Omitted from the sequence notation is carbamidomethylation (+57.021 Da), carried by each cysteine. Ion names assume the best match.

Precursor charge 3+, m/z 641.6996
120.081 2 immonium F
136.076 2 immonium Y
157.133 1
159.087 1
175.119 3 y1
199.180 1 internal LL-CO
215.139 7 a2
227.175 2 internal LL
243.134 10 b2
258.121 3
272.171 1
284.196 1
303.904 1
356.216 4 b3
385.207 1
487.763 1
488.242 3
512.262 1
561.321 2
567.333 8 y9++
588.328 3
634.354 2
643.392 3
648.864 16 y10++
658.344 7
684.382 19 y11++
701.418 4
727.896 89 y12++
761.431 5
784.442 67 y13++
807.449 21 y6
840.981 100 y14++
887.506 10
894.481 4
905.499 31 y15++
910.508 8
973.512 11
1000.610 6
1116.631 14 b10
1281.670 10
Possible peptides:
1. LELLSAYGLRPQFFLR	99%
Elemental formula: C92H143N23O22 | Calculated monoisotopic mass: 1922.0778 Da | Error: -0.4 ppm | Cleavages seen: 9 of 15 | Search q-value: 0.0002 | Neutral mass: 1922.077 Da

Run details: The sample was sourced from Polytomella sp. SAG 198.80. Digestion enzyme: trypsin. Spectrometer: Q Exactive HF.